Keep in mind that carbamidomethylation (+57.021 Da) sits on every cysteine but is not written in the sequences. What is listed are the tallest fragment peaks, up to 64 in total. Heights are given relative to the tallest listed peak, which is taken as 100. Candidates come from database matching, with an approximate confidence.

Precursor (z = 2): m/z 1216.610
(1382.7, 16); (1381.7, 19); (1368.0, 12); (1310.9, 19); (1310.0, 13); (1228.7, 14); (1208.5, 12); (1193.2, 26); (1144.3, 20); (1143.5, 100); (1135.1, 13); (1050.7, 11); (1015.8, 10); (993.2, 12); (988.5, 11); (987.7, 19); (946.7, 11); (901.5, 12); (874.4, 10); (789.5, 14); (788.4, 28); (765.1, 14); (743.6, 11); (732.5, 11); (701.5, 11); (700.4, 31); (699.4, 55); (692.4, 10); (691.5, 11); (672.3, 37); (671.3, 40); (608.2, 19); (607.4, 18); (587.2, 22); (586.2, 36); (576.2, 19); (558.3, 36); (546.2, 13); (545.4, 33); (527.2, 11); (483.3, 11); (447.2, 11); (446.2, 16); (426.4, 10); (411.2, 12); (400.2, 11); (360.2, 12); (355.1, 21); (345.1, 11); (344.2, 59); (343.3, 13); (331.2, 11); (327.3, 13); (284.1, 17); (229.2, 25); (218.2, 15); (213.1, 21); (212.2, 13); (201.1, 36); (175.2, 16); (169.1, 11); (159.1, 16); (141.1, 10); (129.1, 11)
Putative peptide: GEFDHLPEQAFFLIGGLDDLAK
P(correct): 90%
Elemental formula: C113H166N26O34; Monoisotopic mass: 2431.2060 Da; Share of listed intensity explained: 38%; Protein's organism: Mycolicibacterium smegmatis
Assigned peaks: 129.1 (y1-H2O) | 159.1 (a2) | 169.1 (b2-H2O) | 201.1 (y2-NH3) | 218.2 (y2) | 331.2 (y3) | 446.2 (y4) | 558.3 (a5) | 586.2 (b5) | 671.3 (a6) | 699.4 (b6) | 700.4 (b6 isotope) | 788.4 (y8) | 789.5 (y8 isotope) | 901.5 (y9) | 1143.5 (b21++)

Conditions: Organism: Mycolicibacterium smegmatis. The sample: material: whole cells; medium: Middlebrook 7H9; time: mid-exponential phase (OD600 0.8); genotype: wild type. Proteolytic enzyme: trypsin. Instrument used: Orbitrap Fusion. Fragment masses are of low resolution, good to about 0.5 m/z.